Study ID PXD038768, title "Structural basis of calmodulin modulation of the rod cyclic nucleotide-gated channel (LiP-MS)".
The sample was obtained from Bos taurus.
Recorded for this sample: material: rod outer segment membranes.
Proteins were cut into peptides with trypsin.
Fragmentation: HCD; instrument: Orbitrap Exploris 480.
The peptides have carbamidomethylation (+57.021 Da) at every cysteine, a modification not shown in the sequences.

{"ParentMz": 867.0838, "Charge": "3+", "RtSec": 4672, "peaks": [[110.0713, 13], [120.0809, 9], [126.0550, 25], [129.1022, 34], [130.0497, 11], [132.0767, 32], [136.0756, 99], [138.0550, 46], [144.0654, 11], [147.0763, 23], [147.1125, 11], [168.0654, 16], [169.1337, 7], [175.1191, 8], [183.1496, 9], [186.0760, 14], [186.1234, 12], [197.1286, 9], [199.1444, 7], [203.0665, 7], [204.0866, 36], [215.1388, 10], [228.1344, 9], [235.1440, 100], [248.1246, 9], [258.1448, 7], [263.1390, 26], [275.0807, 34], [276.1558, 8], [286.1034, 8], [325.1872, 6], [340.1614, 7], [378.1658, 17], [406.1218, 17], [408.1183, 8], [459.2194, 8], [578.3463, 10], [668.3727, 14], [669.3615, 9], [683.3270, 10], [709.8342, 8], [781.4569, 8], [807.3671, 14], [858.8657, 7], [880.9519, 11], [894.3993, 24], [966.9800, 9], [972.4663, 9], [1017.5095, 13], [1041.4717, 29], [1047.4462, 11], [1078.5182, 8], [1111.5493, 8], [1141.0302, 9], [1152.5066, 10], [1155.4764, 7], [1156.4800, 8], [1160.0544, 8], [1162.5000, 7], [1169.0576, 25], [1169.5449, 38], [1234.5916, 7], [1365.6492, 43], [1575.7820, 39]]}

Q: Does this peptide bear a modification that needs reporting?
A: No, none to report.

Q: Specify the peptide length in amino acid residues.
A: 24 residues in total.

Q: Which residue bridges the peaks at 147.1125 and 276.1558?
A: Subtraction gives 129.0433, which matches the residue mass of glutamate (E) (129.0426).

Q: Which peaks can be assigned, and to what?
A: y1 +K at 147.1125 | y2 +E at 276.1558 | y7 at 807.3671 | y8 +S at 894.3993 | y9 +F at 1041.4717 | y12 +PVQ at 1365.6492 | y12(2+) at 683.3270 | y14 +PL at 1575.7820 | y16(2+) +GK at 880.9519 | y18(2+) +GD at 966.9800 | y19(2+) +T at 1017.5095 | y21(2+) +ST at 1111.5493 | y22(2+) +D at 1169.0576 | b2 +YV at 263.1390 | b3 +D at 378.1658 | b12 at 1234.5916 | y1-18 at 129.1022 | y2-18 at 258.1448 | y10-17 at 1152.5066 | y22-18(2+) at 1160.0544 | a2 at 235.1440 | int PV-28 at 169.1337 | int GK at 186.1234 | int PV at 197.1286 | int DS at 203.0665 | int VQ at 228.1344 | int NC at 275.0807 | int PVQ at 325.1872 | Imm-F at 120.0809 | Imm-Y at 136.0756

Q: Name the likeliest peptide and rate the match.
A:
  YVDSTTGDGKPLPVQFSGNCSLEK 99%

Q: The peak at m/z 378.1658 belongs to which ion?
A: The peak at m/z 378.1658 is b3: the first 3 residues (YVD), charge 1+.

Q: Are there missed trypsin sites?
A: No missed cleavages.

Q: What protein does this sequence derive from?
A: NADH dehydrogenase [ubiquinone] 1 alpha subcomplex subunit 10, mitochondrial (NDUFA10, P34942), residues 81 to 104.